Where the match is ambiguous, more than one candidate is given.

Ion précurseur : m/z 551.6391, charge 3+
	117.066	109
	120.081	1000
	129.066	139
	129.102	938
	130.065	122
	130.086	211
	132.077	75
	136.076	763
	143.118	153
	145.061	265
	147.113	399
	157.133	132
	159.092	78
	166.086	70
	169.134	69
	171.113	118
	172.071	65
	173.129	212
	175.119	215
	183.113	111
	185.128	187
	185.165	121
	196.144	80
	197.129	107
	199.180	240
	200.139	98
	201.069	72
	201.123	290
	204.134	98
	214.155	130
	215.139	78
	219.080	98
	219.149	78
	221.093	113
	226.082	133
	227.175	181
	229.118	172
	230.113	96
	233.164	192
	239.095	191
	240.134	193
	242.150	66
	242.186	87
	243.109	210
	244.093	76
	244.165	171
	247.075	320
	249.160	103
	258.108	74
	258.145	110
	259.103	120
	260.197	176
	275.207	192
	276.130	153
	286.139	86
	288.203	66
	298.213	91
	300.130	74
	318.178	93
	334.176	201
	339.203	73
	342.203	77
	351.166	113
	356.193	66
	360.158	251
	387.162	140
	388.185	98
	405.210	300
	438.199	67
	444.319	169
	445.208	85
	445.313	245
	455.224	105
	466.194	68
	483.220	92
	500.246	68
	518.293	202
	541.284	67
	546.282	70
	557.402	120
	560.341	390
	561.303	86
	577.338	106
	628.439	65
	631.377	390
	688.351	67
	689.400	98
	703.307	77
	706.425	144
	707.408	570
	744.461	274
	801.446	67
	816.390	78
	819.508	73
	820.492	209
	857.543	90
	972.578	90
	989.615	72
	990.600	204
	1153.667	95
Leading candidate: SGNQIYGLIFN(deam)GLKK (prob. 99%)
PTMs: deamidation on N11; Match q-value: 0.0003; Organism: Aliivibrio salmonicida; Observed mass: 1651.895 Da; Residues the ladder does not order: S1-G2, G7-L8, G12-L13
Interpreted peaks: 117.066 a2, 120.081 F immonium, 129.102 y1-H2O, 130.086 y1-NH3, 136.076 Y immonium, 145.061 b2, 147.113 y1, 259.103 b3, 275.207 y2, 286.139 int. N(deam)GL, 300.130 int. GNQ, 334.176 int. IYG, 356.193 int. NQI, 387.162 b4, 405.210 int. QIY, 445.313 y4, 483.220 b5-NH3, 500.246 b5, 560.341 y5, 577.338 y10++, 703.307 b7-NH3, 707.408 y6, 816.390 b8-NH3, 820.492 y7, 990.600 y9, 1153.667 y10

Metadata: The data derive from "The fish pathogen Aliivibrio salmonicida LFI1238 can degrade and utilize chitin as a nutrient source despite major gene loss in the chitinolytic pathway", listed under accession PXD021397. The sample was sourced from Aliivibrio salmonicida LFI1238. Cultures in minimal medium with 1% beta-chitin harvested at mid-exponential phase; supernatant, pellet and chitin-bound fractions; BugBuster lysis, TCA precipitation, short SDS-gel cleanup, in-gel trypsin digestion, C18 ZipTip; label-free LC-MS/MS on Q Exactive. The proteins underwent trypsin digestion. Spectra from Q Exactive, fragmentation method HCD.